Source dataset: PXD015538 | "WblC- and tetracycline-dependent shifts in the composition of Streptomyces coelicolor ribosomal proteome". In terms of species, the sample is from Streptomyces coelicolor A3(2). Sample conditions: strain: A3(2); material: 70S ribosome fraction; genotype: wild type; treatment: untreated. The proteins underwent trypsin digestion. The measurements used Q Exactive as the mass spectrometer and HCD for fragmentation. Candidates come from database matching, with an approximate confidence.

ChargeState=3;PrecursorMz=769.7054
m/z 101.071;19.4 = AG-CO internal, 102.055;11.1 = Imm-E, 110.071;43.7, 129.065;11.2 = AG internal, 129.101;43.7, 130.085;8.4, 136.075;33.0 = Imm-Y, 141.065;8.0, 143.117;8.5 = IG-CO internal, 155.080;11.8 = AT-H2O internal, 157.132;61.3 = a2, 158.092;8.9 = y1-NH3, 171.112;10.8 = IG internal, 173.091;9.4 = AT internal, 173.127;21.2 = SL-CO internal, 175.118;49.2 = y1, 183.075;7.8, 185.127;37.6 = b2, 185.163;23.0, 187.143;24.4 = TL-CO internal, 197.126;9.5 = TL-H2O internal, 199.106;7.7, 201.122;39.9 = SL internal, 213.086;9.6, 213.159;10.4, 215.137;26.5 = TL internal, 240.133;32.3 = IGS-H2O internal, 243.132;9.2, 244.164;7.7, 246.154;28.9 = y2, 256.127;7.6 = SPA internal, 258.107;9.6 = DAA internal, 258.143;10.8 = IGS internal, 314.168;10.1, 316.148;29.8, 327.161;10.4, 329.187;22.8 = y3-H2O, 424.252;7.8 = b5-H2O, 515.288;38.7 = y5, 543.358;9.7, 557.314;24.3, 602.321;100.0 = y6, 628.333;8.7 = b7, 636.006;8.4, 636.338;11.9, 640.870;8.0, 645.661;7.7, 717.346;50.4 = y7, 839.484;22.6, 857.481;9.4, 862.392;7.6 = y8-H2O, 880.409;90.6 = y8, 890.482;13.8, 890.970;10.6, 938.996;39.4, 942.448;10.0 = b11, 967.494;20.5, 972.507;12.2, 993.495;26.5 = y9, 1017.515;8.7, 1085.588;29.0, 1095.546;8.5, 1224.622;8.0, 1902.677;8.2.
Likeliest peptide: AIGSLADDAAGAEATLYDSPATAR, fairly confident, 90%
Formula: C97H155N27O38; Precursor error: -3.6 ppm; Bonds covered: 10 of 23; Protein match: Helicase protein (SCO2952, Q9L1U3); Location: 284-307; Neutral mass: 2306.094 Da; Order not fixed by the main ion series: A1-I2, G3-D7, D8-G11, A12-T15, P20-T22